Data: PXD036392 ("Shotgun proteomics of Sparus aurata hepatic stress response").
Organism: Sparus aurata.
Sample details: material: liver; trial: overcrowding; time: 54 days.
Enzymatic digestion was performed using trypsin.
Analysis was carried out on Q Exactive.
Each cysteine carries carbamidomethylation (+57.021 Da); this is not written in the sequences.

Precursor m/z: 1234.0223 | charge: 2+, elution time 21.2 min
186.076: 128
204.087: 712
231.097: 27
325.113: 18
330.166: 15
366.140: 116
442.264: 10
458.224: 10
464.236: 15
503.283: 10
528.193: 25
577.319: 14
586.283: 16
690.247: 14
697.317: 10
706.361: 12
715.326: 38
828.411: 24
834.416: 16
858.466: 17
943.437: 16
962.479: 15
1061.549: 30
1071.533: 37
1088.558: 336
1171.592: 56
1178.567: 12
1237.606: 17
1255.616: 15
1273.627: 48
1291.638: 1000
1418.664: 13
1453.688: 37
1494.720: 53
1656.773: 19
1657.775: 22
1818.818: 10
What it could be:
  TEVQQELN[Glycan:HexNAc2Hex6]K [0.90]
Modified residues: an N-glycan of composition HexNAc2Hex6 on N8; Molecular formula: C97H163N15O58; Error: +1.4 ppm; Share of listed intensity explained: 87%; Protein: Hexose-6-phosphate dehydrogenase/glucose 1-dehydrogenase (H6PD, A0A671WC99); Location: 323-331; Observed mass: 2466.030 Da
Fragment ions:
186.076  oxonium HexNAc-H2O
204.087  oxonium HexNAc
231.097  b2
330.166  b3
366.140  oxonium HexHexNAc
458.224  b4
503.283  y4
528.193  oxonium Hex2HexNAc
586.283  b5
697.317  b6-H2O
715.326  b6
828.411  b7
858.466  y7
1088.558  Y0
1291.638  Y1
1494.720  Y2
1656.773  Y3
1657.775  Y3 isotope
1818.818  Y4